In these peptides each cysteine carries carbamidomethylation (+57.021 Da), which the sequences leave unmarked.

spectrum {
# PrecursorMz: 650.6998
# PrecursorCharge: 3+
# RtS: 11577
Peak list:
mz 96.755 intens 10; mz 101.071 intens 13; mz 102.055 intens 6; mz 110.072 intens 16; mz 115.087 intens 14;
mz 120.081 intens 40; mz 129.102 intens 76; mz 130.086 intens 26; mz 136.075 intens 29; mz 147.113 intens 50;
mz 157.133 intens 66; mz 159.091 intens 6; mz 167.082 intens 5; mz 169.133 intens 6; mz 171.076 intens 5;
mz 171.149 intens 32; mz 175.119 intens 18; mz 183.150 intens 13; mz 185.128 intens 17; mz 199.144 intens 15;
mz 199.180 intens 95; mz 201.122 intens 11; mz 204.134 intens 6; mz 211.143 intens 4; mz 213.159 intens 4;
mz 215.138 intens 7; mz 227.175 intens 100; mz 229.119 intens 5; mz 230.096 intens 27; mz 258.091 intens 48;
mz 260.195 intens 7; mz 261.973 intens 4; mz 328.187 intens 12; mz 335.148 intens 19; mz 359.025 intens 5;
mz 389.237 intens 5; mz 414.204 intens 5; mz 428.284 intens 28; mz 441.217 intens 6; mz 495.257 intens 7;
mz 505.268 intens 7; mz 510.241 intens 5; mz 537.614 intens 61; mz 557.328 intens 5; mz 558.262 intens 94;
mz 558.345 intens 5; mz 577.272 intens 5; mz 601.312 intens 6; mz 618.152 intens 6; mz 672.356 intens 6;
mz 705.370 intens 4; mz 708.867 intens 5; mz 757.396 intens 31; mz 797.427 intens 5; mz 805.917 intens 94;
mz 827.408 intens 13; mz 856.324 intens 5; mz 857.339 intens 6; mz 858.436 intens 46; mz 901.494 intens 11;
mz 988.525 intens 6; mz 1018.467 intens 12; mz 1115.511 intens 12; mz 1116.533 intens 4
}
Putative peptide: IIIPPNSVQSPVKIECR (0.99)
Molecular formula: C86H148N24O25S
Share of listed intensity explained: 36%
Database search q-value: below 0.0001
Source protein: Death domain-containing protein (TRIADDRAFT_24276, B3RVS2)
Protein positions: 62-78
Stretches of unproven order: N6-Q9, P11-V12, I14-E15
Peak identities: [(101.071, "imm(Q)"), (102.055, "imm(E)"), (175.119, "y1"), (199.180, "a2"), (227.175, "b2"), (335.148, "y2"), (495.257, "internal PPNSV"), (537.614, "y14^3"), (577.272, "y4"), (705.370, "y5"), (708.867, "y12^2"), (757.396, "y13^2"), (805.917, "y14^2"), (901.494, "y7"), (988.525, "y8")]
Another precursor seems to contribute: ALPCWDEPAIK/2 at m/z 650.32, with y1 147.113, b2 185.128, y2 260.195, y4 428.284, y5 557.328, y6 672.356, y7 858.436, y8 1018.467, y9 1115.511

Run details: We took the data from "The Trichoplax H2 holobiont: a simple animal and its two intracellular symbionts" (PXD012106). This sample is of Trichoplax sp. H2 origin. Conditions of this sample: material: whole animals. Digestion: trypsin. Run on Q Exactive, fragmented with HCD.